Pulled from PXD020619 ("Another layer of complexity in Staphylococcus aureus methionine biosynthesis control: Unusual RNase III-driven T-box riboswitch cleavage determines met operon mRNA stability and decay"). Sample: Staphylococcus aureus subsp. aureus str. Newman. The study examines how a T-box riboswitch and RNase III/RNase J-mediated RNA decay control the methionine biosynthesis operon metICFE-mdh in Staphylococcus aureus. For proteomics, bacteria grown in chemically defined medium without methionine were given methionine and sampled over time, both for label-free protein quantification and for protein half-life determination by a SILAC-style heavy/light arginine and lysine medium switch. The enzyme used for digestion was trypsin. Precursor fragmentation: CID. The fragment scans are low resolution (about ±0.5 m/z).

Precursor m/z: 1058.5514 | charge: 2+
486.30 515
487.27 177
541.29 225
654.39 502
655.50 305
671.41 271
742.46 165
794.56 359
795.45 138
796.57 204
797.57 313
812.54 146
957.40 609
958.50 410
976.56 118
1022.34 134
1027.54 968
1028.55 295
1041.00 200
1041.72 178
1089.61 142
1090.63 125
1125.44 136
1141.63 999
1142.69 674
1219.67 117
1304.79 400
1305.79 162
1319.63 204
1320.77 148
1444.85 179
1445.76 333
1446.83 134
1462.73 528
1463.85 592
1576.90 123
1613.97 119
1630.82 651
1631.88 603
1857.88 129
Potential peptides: {"(+57.02)-IIEQIGTYNPTSANAPEIK": 0.35, "something else": 0.65}
Observed mass: 2115.088 Da
Matched peaks: y11 = 1141.63; y10 = 1027.54; y11 isotope = 1142.69; b15 = 1630.82; b15 isotope = 1631.88; y14 isotope = 1463.85; y14 = 1462.73; y4 = 486.30; b5 = 654.39; y12 = 1304.79; b13 = 1445.76; y10 isotope = 1028.55; y6 = 671.41; b4 = 541.29; y4 isotope = 487.27; y7 = 742.46; y12 isotope = 1305.79; b7 = 812.54; b9 = 1089.61; b13 isotope = 1446.83